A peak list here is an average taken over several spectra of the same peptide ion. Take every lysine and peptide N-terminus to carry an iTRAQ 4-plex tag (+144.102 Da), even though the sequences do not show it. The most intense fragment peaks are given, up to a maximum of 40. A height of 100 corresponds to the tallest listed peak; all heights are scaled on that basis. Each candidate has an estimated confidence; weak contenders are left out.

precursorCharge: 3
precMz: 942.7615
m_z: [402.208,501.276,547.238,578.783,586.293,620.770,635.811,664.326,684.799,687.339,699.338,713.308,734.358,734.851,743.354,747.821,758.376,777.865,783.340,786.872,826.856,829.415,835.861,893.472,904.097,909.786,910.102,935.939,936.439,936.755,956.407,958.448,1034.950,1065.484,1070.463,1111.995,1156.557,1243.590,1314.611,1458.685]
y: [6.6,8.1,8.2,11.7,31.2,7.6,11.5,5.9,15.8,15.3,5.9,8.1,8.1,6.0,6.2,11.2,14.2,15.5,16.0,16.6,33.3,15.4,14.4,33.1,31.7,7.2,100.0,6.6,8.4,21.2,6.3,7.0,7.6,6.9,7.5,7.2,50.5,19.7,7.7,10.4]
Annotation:
586.29 y6
687.34 y7 +T
758.38 y8 +A
829.42 y9 +A
958.45 y10 +E
1156.56 y12 +PT
578.78 y12++
1243.59 y13 +S
1314.61 y14 +A
1458.69 y16 +GS
935.94 y19++ +HFQ
956.41 b7
547.24 b8++ +H
620.77 b9++ +F
684.80 b10++ +Q
713.31 b11++ +G
835.86 b14++ +SAS
1034.95 b18++
1070.46 b19++ +A
402.21 b3-H3PO4
501.28 b4-H3PO4
635.81 b10-H3PO4++
664.33 b11-H3PO4++
747.82 b12-H2O++
743.35 b13-H3PO4++
783.34 b13-H2O++
786.87 b14-H3PO4++
826.86 b14-H2O++
1112.00 b20-H2O++
910.10 precursor-H3PO4+++
936.76 precursor-H2O+++
936.44 y19++ iso1
What it could be:
1. TSS[Phospho]VVEEHFQGSASPTEAATPAAGDR - toss-up, 45%
2. TS[Phospho]SVVEEHFQGSASPTEAATPAAGDR - long shot, 30%
3. T[Phospho]SSVVEEHFQGSASPTEAATPAAGDR - long shot, 20%
The peaks do not settle the modification site.
Protein: Zinc finger ZZ-type and EF-hand domain-containing protein 1 (Zzef1, Q5SSH7)
Organism: Mus musculus

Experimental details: Organism: Mus musculus. Dissociation method: HCD.